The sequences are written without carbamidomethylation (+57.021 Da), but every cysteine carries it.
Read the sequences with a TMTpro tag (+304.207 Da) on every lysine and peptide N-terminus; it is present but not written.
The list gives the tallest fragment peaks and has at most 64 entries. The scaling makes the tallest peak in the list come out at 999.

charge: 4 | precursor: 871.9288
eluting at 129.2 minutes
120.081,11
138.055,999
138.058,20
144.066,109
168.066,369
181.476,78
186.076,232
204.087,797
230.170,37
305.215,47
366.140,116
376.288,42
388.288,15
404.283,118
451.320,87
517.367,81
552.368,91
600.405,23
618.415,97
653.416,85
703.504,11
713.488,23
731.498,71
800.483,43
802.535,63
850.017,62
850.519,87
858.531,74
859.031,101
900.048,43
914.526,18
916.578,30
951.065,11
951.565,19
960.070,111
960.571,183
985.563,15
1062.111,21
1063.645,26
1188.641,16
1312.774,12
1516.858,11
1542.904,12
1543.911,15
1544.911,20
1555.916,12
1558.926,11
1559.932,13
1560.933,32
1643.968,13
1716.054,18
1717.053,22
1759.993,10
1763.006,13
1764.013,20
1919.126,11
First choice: VLTLANFTTK, glycosylated (about 1769 Da of glycan, composition uncertain) (90%)
Identified fragments:
120.081,11 "imm(F)"
138.055,999 "oxonium HexNAc fragment"
138.058,20 "unknown"
144.066,109 "oxonium HexNAc fragment"
168.066,369 "oxonium HexNAc-2H2O"
181.476,78 "unknown"
186.076,232 "oxonium HexNAc-H2O"
204.087,797 "oxonium HexNAc"
230.170,37 "unknown"
305.215,47 "intact tag"
366.140,116 "oxonium HexHexNAc"
376.288,42 "a1"
388.288,15 "unknown"
404.283,118 "b1"
451.320,87 "y1"
517.367,81 "b2"
552.368,91 "y2"
600.405,23 "b3-18"
618.415,97 "b3"
653.416,85 "y3"
703.504,11 "a4"
713.488,23 "b4-18"
731.498,71 "b4"
800.483,43 "y4"
802.535,63 "b5"
850.017,62 "unknown"
850.519,87 "unknown"
858.531,74 "Y0^2"
859.031,101 "Y0^2 M+1"
900.048,43 "unknown"
914.526,18 "y5"
916.578,30 "b6"
951.065,11 "unknown"
951.565,19 "unknown"
960.070,111 "Y1^2"
960.571,183 "Y1^2 M+1"
985.563,15 "y6"
1062.111,21 "unknown"
1063.645,26 "b7"
1188.641,16 "unknown"
1312.774,12 "y9"
1516.858,11 "unknown"
1542.904,12 "unknown"
1543.911,15 "unknown"
1544.911,20 "unknown"
1555.916,12 "unknown"
1558.926,11 "unknown"
1559.932,13 "unknown"
1560.933,32 "unknown"
1643.968,13 "unknown"
1716.054,18 "Y0"
1717.053,22 "Y0 M+1"
1759.993,10 "unknown"
1763.006,13 "unknown"
1764.013,20 "unknown"
1919.126,11 "Y1"

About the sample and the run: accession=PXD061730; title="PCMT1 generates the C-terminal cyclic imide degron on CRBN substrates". The study's record names Homo sapiens and Mus musculus. The study tests whether the enzyme PCMT1 forms the C-terminal cyclic imide degron recognised by cereblon (CRBN), and how PCMT1 and CRBN regulate substrates such as GLUL and PPA1. The deposited runs are high-pH fractions of one TMT-multiplexed proteome of hippocampus from wild-type and Crbn knockout mice, with 4 mice per genotype. Cleavage enzyme: trypsin. Run on Orbitrap Eclipse, fragmented with HCD.